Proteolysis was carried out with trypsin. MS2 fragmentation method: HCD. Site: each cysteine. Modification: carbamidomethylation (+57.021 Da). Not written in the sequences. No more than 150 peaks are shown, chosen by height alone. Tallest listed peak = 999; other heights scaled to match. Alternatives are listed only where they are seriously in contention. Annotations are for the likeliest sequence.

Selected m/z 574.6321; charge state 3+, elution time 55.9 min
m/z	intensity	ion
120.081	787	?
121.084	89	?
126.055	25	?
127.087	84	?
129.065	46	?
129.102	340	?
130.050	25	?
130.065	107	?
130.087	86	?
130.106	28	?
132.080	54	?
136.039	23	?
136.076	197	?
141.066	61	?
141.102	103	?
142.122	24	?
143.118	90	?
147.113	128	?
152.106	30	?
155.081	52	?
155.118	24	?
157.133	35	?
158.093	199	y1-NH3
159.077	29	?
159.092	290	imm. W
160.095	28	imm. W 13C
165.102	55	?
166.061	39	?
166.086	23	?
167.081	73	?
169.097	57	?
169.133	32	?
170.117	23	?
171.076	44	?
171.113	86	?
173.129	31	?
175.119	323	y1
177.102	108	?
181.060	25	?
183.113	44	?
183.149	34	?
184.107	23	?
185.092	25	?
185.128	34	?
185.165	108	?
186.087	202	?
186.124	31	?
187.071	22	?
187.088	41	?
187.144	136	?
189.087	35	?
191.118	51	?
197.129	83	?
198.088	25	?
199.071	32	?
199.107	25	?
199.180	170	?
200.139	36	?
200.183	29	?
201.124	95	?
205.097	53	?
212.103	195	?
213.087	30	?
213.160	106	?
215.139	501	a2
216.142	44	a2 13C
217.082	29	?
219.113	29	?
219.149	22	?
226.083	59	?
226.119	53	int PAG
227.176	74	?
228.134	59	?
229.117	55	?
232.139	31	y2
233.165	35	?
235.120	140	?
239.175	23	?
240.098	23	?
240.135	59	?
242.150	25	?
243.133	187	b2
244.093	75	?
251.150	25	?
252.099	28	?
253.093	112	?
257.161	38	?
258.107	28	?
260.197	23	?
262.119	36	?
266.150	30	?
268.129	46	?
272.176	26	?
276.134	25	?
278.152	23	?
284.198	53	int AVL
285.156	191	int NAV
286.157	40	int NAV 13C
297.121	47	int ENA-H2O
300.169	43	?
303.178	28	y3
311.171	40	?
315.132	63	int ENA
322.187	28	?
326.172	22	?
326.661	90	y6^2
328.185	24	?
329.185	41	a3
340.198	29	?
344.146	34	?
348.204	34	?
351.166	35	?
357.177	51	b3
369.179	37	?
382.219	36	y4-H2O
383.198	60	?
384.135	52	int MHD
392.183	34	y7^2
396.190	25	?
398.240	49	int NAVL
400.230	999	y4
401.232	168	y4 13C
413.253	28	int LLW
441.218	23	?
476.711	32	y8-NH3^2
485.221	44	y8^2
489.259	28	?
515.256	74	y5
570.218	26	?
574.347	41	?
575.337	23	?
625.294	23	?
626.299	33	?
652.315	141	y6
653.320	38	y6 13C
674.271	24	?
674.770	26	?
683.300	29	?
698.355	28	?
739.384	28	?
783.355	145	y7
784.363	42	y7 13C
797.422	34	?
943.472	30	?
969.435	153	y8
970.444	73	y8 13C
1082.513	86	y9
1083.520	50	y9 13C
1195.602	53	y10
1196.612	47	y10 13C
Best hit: LENAVLLWMHDPAGR [secure, 99%]
Theoretical neutral mass: 1720.8719 Da
Explained intensity: 41%
Measured neutral mass: 1720.874 Da